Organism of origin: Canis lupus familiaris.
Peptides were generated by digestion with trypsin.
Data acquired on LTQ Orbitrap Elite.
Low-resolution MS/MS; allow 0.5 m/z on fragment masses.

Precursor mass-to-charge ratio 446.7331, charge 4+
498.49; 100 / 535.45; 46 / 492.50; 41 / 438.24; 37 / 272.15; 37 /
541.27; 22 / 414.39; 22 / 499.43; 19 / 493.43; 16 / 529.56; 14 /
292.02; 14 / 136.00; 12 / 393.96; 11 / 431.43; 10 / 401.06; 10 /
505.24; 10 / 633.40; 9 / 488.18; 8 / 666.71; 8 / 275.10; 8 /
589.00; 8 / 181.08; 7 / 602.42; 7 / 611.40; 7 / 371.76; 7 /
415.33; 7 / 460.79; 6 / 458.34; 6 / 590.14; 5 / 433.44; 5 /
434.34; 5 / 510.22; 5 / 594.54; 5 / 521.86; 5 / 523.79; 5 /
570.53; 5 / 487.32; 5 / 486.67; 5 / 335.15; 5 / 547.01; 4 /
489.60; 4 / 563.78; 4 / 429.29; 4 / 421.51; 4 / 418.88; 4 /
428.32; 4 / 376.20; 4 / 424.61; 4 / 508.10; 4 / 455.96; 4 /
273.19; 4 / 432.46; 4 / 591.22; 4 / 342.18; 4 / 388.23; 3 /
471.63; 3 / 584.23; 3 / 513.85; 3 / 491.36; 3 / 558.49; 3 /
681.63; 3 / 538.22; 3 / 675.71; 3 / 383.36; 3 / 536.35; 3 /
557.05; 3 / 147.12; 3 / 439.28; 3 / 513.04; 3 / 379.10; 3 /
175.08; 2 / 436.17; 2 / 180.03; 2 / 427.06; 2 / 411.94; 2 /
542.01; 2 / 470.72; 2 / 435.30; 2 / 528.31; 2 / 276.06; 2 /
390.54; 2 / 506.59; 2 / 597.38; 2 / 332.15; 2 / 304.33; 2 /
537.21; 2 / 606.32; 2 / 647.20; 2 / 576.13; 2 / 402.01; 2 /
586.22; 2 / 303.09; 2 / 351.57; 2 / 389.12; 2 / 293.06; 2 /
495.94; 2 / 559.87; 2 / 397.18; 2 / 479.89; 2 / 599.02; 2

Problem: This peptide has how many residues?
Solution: It contains 15 residues.

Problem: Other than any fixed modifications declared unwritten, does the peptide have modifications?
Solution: None.

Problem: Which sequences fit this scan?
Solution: YQLSIHKNPNTSEPR
Conf.: 99%
Alternatives: none

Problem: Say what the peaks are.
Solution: 136.00 [Y immonium], 175.08 [y1+], 272.15 [y2+], 292.02 [b2+], 393.96 [y10+++], 401.06 [y3+], 402.01 [y3+ 13C], 488.18 [y4+], 498.49 [y13+++], 505.24 [b13+++], 541.27 [b9++ or y14+++]

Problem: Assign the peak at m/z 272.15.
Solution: m/z: 272.15 | Ion: y2+ | Description: the last 2 residues (PR), charge 1+

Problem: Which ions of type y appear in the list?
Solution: y1, y2, y3, y4, y10 and y13.

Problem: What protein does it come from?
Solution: Sodium/potassium-transporting ATPase subunit alpha-1 (ATP1A1, P50997), residues 486 to 500; number of other genes with the same peptide: 1.